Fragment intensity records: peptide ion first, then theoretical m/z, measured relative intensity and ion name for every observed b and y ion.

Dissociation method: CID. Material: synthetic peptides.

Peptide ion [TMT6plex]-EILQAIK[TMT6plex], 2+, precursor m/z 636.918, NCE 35
1) 359.213;100 <b1>
2) 376.276;88 <y1>
3) 472.297;87 <b2>
4) 489.360;54 <y2>
5) 560.397;84 <y3>
6) 585.381;77 <b3>
7) 688.456;67 <y4>
8) 713.440;75 <b4>
9) 784.477;68 <b5>
10) 801.540;91 <y5>
11) 897.561;46 <b6>
12) 914.624;57 <y6>

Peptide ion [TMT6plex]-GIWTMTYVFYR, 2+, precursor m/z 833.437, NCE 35
1) 287.192;34 <b1>
2) 338.182;4 <y2>
3) 400.276;52 <b2>
4) 485.251;10 <y3>
5) 490.239;3 <y7++>
6) 540.763;3 <y8++>
7) 584.319;12 <y4>
8) 586.355;30 <b3>
9) 633.802;2 <y9++>
10) 687.403;32 <b4>
11) 690.344;2 <y10++>
12) 747.382;19 <y5>
13) 818.443;25 <b5>
14) 848.430;17 <y6>
15) 919.491;36 <b6>
16) 979.471;36 <y7>
17) 1080.518;62 <y8>
18) 1082.554;44 <b7>
19) 1181.623;67 <b8>
20) 1266.598;100 <y9>
21) 1328.691;35 <b9>
22) 1379.682;16 <y10>
23) 1491.754;14 <b10>

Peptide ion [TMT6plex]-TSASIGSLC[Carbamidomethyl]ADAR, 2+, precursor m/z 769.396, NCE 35
1) 246.156;35 <y2>
2) 331.218;7 <b1>
3) 418.250;9 <b2>
4) 432.220;1 <y4>
5) 489.287;9 <b3>
6) 576.319;18 <b4>
7) 592.251;3 <y5>
8) 689.403;15 <b5>
9) 705.335;5 <y6>
10) 746.425;14 <b6>
11) 792.367;4 <y7>
12) 833.457;11 <b7>
13) 849.388;18 <y8>
14) 946.541;10 <b8>
15) 962.472;21 <y9>
16) 1049.504;11 <y10>
17) 1106.571;4 <b9>
18) 1120.542;7 <y11>
19) 1177.608;4 <b10>
20) 1207.574;16 <y12>
21) 1292.635;100 <b11>
22) 1363.672;15 <b12>

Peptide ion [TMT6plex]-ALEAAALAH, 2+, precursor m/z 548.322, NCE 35
1) 156.077;11 <y1>
2) 227.114;18 <y2>
3) 301.207;3 <b1>
4) 340.198;5 <y3>
5) 341.680;1 <y7++>
6) 411.235;3 <y4>
7) 414.291;4 <b2>
8) 482.272;1 <y5>
9) 543.334;2 <b3>
10) 553.309;2 <y6>
11) 614.371;7 <b4>
12) 685.408;18 <b5>
13) 756.445;57 <b6>
14) 795.436;1 <y8>
15) 869.529;52 <b7>
16) 940.567;100 <b8>

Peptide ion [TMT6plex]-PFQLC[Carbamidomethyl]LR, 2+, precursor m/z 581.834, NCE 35
1) 175.119;18 <y1>
2) 288.203;12 <y2>
3) 345.192;1 <y5++>
4) 448.234;19 <y3>
5) 474.291;35 <b2>
6) 561.318;58 <y4>
7) 602.350;96 <b3>
8) 689.376;31 <y5>
9) 715.434;90 <b4>
10) 836.445;29 <y6>
11) 875.465;100 <b5>
12) 988.549;65 <b6>

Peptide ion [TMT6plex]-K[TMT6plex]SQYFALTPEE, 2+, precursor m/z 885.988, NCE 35
1) 374.156;12 <y3>
2) 475.203;5 <y4>
3) 556.829;7 <b5++>
4) 587.428;3 <b1>
5) 588.288;2 <y5>
6) 592.347;30 <b6++>
7) 648.889;46 <b7++>
8) 699.413;100 <b8++>
9) 802.519;2 <b3>
10) 806.393;1 <y7>
11) 812.461;18 <b10++>
12) 965.582;2 <b4>
13) 1112.651;5 <b5>
14) 1183.688;6 <b6>
15) 1184.547;5 <y10>
16) 1296.772;9 <b7>
17) 1397.819;22 <b8>

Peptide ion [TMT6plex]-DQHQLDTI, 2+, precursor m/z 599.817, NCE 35
1) 233.150;3 <y2>
2) 345.197;15 <b1>
3) 369.690;35 <b4++>
4) 426.232;20 <b5++>
5) 461.261;2 <y4>
6) 473.256;4 <b2>
7) 483.746;100 <b6++>
8) 534.270;62 <b7++>
9) 589.319;4 <y5>
10) 610.315;16 <b3>
11) 726.378;1 <y6>
12) 738.373;15 <b4>
13) 851.457;6 <b5>
14) 854.437;4 <y7>
15) 966.484;3 <b6>

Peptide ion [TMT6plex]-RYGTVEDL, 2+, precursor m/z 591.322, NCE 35
1) 247.129;1 <y2>
2) 354.206;1 <b4++>
3) 386.271;2 <b1>
4) 403.740;3 <b5++>
5) 468.261;17 <b6++>
6) 525.775;100 <b7++>
7) 576.288;2 <y5>
8) 806.472;2 <b5>
9) 935.515;2 <b6>

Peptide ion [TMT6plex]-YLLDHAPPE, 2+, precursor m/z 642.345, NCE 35
1) 245.113;20 <y2>
2) 342.166;77 <y3>
3) 413.203;5 <y4>
4) 436.247;3 <b5++>
5) 471.766;10 <b6++>
6) 520.292;19 <b7++>
7) 550.262;2 <y5>
8) 568.819;2 <b8++>
9) 619.402;3 <b3>
10) 734.429;8 <b4>
11) 871.488;13 <b5>
12) 942.525;100 <b6>

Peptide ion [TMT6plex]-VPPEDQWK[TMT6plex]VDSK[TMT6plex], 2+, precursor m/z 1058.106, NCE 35
1) 329.239;4 <b1>
2) 463.308;12 <y2>
3) 578.335;1 <y3>
4) 652.387;1 <b4>
5) 674.903;5 <y7++>
6) 677.403;1 <y4>
7) 732.417;2 <y8++>
8) 767.414;9 <b5>
9) 796.938;2 <y9++>
10) 826.956;8 <b10++>
11) 845.464;2 <y10++>
12) 893.991;100 <y11++>
13) 1034.661;2 <y5>
14) 1220.740;1 <y6>
15) 1348.799;9 <y7>
16) 1438.809;1 <b8>
17) 1463.826;2 <y8>
18) 1537.878;1 <b9>
19) 1652.905;11 <b10>
20) 1689.921;1 <y10>
21) 1786.974;21 <y11>

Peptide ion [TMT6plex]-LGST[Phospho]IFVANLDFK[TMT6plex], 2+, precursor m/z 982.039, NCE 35
1) 343.254;13 <b1>
2) 376.276;16 <y1>
3) 400.276;9 <b2>
4) 487.308;8 <b3>
5) 523.344;100 <y2>
6) 638.371;21 <y3>
7) 648.382;2 <y9++>
8) 668.322;5 <b4>
9) 738.889;3 <y10++>
10) 751.455;12 <y4>
11) 781.406;5 <b5>
12) 782.405;3 <y11++>
13) 810.915;5 <y12++>
14) 865.498;30 <y5>
15) 928.474;24 <b6>
16) 936.535;58 <y6>
17) 1027.543;25 <b7>
18) 1035.604;36 <y7>
19) 1098.580;13 <b8>
20) 1182.672;64 <y8>
21) 1212.623;7 <b9>
22) 1295.756;76 <y9>
23) 1325.707;20 <b10>
24) 1440.734;37 <b11>
25) 1563.802;3 <y11>
26) 1587.802;4 <b12>
27) 1620.824;6 <y12>

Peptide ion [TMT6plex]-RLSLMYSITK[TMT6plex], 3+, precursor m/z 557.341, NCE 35
1) 193.639;2 <b1++>
2) 293.697;2 <b3++>
3) 339.223;1 <y4++>
4) 350.239;4 <b4++>
5) 376.276;28 <y1>
6) 415.760;25 <b5++>
7) 420.755;1 <y5++>
8) 477.323;100 <y2>
9) 486.275;2 <y6++>
10) 497.291;38 <b6++>
11) 499.355;2 <b2>
12) 540.807;59 <b7++>
13) 542.817;11 <y7++>
14) 590.407;24 <y3>
15) 597.349;30 <b8++>
16) 642.875;1 <y9++>
17) 647.873;17 <b9++>
18) 677.440;36 <y4>
19) 699.471;4 <b4>
20) 830.512;13 <b5>
21) 840.503;11 <y5>
22) 971.543;1 <y6>
23) 993.575;7 <b6>
24) 1080.607;9 <b7>
25) 1193.691;1 <b8>

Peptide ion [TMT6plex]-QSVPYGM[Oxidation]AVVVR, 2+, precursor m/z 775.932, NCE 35
1) 358.229;20 <b1>
2) 445.261;40 <b2>
3) 544.329;100 <b3>
4) 1007.534;100 <y9>
5) 1008.502;40 <b7>
6) 1193.635;20 <y11>